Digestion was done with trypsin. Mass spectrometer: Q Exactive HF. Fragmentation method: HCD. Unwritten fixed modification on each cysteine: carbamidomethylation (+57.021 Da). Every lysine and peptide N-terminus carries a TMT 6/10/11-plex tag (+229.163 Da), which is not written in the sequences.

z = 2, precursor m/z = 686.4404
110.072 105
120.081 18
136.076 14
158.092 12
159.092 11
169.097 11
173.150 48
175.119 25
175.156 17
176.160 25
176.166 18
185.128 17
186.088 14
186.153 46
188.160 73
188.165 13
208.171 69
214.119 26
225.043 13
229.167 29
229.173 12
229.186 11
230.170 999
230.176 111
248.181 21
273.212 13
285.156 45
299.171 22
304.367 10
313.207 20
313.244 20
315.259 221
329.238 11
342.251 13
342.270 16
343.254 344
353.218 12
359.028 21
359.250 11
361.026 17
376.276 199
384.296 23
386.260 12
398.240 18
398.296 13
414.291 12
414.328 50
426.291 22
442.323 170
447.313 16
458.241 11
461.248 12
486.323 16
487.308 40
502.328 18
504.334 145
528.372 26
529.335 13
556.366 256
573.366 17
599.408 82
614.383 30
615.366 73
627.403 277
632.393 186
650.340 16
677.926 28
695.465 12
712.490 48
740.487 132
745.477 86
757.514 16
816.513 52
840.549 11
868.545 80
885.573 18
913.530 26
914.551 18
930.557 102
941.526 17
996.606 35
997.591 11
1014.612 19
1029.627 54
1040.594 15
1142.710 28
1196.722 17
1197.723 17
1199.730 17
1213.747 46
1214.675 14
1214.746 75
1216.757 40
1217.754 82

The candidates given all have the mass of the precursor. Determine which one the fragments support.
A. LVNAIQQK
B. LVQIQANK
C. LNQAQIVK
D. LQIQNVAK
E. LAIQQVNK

A: LVNAIQQK.

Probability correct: 99%
Peaks accounted for: 376.276 -> y1 +K; 504.334 -> y2 +Q; 632.393 -> y3 +Q; 745.477 -> y4 +I; 816.513 -> y5 +A; 930.557 -> y6 +N; 1029.627 -> y7 +V; 343.254 -> b1 +L; 442.323 -> b2 +V; 556.366 -> b3 +N; 627.403 -> b4 +A; 740.487 -> b5 +I; 868.545 -> b6 +Q; 996.606 -> b7 +Q; 359.250 -> y1-NH3; 486.323 -> y2-H2O; 487.308 -> y2-NH3; 614.383 -> y3-H2O; 615.366 -> y3-NH3; 913.530 -> y6-NH3; 315.259 -> a1; 414.328 -> a2; 528.372 -> a3; 599.408 -> a4; 712.490 -> a5; 840.549 -> a6; 677.926 -> p-NH3 2+; 158.092 -> internal-NA-CO; 185.128 -> internal-AI; 186.088 -> internal-NA; 214.119 -> internal-VN; 285.156 -> internal-VNA; 299.171 -> internal-NAI; 398.240 -> internal-VNAI; 230.170 -> intact tag